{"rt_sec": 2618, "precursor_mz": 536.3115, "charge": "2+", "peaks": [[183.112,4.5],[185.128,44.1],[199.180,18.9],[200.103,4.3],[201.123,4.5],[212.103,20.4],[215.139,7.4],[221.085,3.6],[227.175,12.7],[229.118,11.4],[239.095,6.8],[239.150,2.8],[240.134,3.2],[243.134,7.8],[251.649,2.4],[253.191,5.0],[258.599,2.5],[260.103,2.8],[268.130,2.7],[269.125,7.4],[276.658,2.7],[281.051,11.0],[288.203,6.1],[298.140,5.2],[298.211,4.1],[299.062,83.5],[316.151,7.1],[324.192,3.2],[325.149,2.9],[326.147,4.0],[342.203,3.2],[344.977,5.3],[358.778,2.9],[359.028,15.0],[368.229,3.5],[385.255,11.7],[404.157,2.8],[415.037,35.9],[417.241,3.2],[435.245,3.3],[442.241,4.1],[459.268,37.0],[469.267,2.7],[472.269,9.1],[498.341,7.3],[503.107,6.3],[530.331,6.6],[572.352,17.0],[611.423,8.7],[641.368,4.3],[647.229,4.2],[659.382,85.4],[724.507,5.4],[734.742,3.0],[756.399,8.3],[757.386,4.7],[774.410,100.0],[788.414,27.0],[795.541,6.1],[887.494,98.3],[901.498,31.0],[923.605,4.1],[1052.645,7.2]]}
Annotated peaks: 288.203 y2, 459.268 y4, 572.352 y5, 659.382 y6, 774.410 y7, 887.494 y8, 185.128 b2, 298.211 b3, 442.241 y4-NH3, 641.368 y6-H2O, 756.399 y7-H2O, 757.386 y7-NH3, 435.245 y8-H2O^2, 183.112 SL-H2O internal, 201.123 SL internal, 229.118 LD internal, 298.140 LDS-H2O internal, 316.151 LDS internal, 342.203 LLD internal
Peptide call: ALLDSLGNLR
Posterior probability: 0.99
Modified residues: none; Chemical formula: C46H82N14O15; Error: +0.0 ppm; Share of listed intensity explained: 51%; Backbone bonds with an ion: 6 of 9; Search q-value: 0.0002; From protein: 4-hydroxy-3-methylbut-2-en-1-yl diphosphate synthase (flavodoxin) (ispG, Q8KG23); Taxon: Chlorobaculum tepidum; Precursor neutral mass: 1070.608 Da
Likely also present: LLAQKEQALIIPIR [z=3] - 227.175 b2, 385.255 y3, 498.341 y4, 611.423 y5, 724.507 y6, 795.541 y7, 923.605 y8, 1052.645 y9

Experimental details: The sample comes from Chlorobaculum tepidum TLS. Sample conditions: material: extracellular sulfur globules; time: 20 hours post incubation. Digestion of the proteins employed trypsin. The data were collected using HCD fragmentation.